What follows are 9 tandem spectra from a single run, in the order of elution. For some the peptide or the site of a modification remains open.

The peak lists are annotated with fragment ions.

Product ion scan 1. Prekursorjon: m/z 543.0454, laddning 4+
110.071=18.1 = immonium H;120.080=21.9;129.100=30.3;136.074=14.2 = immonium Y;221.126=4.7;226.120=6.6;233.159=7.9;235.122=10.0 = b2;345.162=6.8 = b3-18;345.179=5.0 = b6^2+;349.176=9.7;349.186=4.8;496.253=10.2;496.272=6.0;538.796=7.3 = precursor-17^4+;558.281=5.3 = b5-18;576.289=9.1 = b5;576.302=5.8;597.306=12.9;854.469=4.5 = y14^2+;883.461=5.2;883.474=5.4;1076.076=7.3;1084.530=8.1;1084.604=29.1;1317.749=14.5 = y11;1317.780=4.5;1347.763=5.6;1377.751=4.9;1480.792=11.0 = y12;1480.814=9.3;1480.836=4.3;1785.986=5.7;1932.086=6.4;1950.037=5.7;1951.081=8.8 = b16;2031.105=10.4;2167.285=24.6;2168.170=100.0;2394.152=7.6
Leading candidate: HPQVNIYSVTRKRYAHLS, fairly confident, 90%

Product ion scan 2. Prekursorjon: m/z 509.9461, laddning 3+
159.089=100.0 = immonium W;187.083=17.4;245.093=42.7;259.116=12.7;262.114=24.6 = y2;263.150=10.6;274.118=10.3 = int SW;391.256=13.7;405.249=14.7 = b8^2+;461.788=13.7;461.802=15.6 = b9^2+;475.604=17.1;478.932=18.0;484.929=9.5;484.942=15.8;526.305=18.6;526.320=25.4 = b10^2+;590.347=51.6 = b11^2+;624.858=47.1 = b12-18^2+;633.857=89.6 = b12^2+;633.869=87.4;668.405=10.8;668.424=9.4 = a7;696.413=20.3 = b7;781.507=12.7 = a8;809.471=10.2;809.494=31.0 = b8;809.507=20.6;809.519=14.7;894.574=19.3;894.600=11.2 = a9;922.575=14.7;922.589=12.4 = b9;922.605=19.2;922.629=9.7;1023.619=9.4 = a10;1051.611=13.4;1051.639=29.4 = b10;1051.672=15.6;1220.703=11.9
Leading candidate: GPKGRTVIIEQSWG, fairly confident, 90%

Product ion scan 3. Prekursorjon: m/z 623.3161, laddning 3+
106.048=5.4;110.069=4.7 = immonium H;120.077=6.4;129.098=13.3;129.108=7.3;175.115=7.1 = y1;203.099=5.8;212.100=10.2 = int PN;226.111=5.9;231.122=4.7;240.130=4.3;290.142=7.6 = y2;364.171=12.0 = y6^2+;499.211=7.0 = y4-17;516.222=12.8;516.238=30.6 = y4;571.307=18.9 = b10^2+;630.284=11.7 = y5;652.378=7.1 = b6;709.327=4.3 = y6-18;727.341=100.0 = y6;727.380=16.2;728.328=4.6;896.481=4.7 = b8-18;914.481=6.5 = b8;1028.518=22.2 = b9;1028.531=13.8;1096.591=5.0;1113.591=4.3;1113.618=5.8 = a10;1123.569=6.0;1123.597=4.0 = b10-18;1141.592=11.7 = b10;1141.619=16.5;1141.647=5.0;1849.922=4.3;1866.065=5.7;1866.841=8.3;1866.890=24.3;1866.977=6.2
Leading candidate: VKHSTVFDNLPNPEDR, confident, 99%

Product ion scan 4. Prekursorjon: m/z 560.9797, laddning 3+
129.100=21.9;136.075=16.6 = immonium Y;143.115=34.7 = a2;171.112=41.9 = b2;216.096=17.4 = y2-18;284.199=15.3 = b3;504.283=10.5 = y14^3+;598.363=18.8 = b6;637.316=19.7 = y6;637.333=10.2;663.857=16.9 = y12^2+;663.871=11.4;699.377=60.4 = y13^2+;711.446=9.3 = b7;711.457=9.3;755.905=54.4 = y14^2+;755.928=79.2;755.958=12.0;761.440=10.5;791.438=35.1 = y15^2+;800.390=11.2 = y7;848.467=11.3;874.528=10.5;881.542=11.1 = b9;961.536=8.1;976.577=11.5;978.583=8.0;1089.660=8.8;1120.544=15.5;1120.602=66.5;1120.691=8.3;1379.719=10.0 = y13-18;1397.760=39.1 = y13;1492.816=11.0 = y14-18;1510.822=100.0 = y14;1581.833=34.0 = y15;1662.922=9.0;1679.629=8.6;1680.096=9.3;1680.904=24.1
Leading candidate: VAIASRLGLYSKTSQS, confident, 99%

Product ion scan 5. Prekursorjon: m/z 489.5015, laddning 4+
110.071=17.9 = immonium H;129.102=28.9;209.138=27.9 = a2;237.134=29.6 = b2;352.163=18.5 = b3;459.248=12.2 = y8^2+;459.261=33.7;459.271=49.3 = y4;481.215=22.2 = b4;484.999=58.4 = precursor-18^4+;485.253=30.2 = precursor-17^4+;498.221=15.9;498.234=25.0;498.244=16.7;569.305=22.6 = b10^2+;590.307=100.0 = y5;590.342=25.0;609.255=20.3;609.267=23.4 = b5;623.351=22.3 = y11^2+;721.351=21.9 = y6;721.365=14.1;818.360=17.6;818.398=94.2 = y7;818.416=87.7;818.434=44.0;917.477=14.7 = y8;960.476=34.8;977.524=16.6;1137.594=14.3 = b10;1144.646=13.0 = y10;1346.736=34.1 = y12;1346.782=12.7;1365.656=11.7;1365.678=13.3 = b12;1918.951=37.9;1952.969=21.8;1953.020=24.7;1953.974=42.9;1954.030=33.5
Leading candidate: HVDEQTTVKVPMMNRLG, confident, 99%

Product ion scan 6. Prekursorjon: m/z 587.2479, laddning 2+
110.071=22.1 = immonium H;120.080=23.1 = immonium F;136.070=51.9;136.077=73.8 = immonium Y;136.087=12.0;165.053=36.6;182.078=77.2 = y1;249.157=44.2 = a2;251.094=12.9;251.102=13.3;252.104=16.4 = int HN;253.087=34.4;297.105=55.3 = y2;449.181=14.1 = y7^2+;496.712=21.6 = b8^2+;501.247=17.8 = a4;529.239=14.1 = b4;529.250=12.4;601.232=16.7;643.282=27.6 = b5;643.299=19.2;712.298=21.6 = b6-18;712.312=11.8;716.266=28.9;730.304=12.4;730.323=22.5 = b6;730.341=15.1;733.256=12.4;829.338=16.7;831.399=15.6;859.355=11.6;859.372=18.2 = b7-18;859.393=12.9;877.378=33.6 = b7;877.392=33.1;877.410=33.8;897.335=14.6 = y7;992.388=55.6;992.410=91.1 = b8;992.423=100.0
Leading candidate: YLDHNSFDY, confident, 99%

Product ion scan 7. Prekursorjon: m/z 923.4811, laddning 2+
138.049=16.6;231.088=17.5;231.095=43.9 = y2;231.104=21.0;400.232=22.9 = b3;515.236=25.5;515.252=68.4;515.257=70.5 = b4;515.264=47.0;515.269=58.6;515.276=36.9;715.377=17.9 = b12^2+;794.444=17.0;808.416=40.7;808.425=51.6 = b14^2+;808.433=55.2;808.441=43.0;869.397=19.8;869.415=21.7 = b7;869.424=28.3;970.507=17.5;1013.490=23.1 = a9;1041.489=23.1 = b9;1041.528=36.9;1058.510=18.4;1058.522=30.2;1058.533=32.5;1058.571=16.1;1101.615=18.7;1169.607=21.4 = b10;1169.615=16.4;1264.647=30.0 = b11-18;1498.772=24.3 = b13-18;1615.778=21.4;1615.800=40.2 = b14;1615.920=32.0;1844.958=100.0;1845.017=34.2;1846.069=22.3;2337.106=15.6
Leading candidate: DRKDPQETAKLFSVPD, fairly confident, 90%

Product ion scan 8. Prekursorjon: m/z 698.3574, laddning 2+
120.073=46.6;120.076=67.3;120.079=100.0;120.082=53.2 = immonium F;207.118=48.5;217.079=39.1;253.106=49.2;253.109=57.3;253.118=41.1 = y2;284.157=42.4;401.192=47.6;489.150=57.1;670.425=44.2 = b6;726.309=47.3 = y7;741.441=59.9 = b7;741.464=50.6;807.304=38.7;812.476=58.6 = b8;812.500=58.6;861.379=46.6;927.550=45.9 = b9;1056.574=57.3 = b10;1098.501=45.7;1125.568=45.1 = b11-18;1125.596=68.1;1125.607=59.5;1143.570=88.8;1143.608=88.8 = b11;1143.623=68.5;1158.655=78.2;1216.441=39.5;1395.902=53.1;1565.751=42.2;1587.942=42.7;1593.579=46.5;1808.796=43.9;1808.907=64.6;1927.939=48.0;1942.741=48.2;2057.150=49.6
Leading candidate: LKVDTIAADESFS, confident, 99%

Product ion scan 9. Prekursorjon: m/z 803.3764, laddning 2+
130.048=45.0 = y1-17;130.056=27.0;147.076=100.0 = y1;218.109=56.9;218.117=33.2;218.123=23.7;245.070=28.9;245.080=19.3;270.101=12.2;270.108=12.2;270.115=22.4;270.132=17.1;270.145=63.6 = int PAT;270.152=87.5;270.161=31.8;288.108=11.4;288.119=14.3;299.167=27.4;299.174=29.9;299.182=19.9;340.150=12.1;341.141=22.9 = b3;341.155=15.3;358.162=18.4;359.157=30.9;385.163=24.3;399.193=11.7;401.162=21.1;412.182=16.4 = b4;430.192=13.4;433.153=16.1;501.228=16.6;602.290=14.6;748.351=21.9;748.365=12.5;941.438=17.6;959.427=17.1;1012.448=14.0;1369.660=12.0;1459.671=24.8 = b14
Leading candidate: ENPATHPVLDQPCGQ, tentative, 55% or ENGTVTAANASTLNDGA, doubtful, 20%

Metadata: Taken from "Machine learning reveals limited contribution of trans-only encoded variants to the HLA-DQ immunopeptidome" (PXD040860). Sample source (organism): Homo sapiens. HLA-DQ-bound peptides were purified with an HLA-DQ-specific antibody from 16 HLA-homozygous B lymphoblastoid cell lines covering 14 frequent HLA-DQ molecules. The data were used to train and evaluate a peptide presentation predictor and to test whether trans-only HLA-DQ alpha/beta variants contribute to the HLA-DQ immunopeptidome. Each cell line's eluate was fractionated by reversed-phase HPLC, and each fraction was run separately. HLA-DQ affinity purification with SPVL3 antibody from cell pellets, acid elution, offline C18 RP-HPLC fractionation at pH 2 (2-min fractions), with iRT peptides added; nanoLC C18 gradient, TripleTOF 5600, positive mode IDA with CID. Sample conditions: run type: fraction series; strain: IHW09060; material: HLA-homozygous B lymphoblastoid cells; medium: RPMI with 15% fetal bovine serum and sodium pyruvate; extract: HLA-DQ-bound peptides (SPVL3 antibody affinity eluate); fraction: RP-HPLC fraction 20. Undigested sample; no protease applied. Instrument used: TripleTOF 5600.